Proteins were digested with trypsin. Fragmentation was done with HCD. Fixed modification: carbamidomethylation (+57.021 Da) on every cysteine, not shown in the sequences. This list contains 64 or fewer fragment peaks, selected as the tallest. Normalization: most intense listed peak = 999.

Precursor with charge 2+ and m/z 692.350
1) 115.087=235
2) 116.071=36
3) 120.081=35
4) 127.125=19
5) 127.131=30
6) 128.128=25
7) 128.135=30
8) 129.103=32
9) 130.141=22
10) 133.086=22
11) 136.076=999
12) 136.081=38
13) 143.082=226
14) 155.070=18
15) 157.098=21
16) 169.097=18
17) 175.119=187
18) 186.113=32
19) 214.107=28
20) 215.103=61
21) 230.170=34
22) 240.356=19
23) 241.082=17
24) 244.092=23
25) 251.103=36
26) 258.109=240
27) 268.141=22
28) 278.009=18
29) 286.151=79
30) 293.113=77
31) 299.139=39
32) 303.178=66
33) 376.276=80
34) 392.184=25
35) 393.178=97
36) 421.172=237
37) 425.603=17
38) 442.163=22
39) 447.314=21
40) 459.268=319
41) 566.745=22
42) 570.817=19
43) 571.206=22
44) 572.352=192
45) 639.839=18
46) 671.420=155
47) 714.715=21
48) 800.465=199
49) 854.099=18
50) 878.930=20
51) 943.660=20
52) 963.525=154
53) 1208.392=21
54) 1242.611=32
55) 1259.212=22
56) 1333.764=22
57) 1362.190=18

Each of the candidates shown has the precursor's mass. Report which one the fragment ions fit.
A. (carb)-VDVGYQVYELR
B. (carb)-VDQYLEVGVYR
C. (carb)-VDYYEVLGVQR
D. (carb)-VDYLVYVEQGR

C, (carb)-VDYYEVLGVQR.

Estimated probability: 99%
Annotated peaks: a(1)+ = 115.087; int. GV-CO = 129.103; Y immonium = 136.076; b(1)+ = 143.082; int. GV = 157.098; y(1)+ = 175.119; b(2)+ = 258.109; y(2)-NH3+ = 286.151; int. YE = 293.113; y(2)+ = 303.178; int. YEV = 392.184; a(3)+ = 393.178; b(3)+ = 421.172; int. DYY = 442.163; y(4)+ = 459.268; int. DYYE = 571.206; y(5)+ = 572.352; y(6)+ = 671.420; y(7)+ = 800.465; y(8)+ = 963.525